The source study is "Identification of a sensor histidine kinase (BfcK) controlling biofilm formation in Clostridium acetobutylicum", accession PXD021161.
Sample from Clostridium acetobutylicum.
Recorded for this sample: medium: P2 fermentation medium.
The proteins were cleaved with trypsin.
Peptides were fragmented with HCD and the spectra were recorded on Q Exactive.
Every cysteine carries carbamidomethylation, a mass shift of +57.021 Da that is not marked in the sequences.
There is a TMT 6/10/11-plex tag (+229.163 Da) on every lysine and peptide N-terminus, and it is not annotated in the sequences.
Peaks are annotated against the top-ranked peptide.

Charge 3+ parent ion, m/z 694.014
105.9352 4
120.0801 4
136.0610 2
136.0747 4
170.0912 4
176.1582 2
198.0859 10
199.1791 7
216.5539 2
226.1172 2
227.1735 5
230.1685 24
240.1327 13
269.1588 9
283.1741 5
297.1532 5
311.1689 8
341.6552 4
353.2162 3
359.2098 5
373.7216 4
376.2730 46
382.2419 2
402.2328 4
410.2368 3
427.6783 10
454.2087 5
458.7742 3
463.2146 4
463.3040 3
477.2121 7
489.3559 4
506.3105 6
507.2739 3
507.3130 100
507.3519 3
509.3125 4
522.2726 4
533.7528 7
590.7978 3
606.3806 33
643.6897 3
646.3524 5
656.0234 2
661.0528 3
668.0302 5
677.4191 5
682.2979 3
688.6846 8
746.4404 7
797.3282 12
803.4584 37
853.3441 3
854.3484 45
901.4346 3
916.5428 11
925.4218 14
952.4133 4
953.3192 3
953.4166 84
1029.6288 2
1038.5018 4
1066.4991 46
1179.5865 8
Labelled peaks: y2 at 507.3130, b6 at 953.4166, b7 at 1066.4991, y1 at 376.2730, b5 at 854.3484, y6-H3PO4 at 803.4584, y3 at 606.3806, cleaved tag at 230.1685, a6 at 925.4218, b4 at 797.3282, y7-H3PO4 at 916.5428, b8 at 1179.5865, y5-H3PO4 at 746.4404, int. II-CO at 199.1791, y4 at 677.4191, int. II at 227.1735, b1 at 359.2098, imm Y at 136.0747, y5-H3PO4++ at 373.7216, b2 at 522.2726, y6-H3PO4++ at 402.2328, a7 at 1038.5018, y6 at 901.4346, y7-H3PO4++ at 458.7742, b3 at 682.2979, y8-H3PO4 at 1029.6288
Candidate: EYCDGVIIGS[Phospho]AVMK (near certain, 99%)
Modifications: phosphorylation on S10 | Theoretical neutral mass: 2079.0187 Da | Explained intensity: 74% | Cleavages seen: 12 of 13 | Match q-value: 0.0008 | Precursor neutral mass: 2079.020 Da | Order not fixed by the main ion series: G9-S10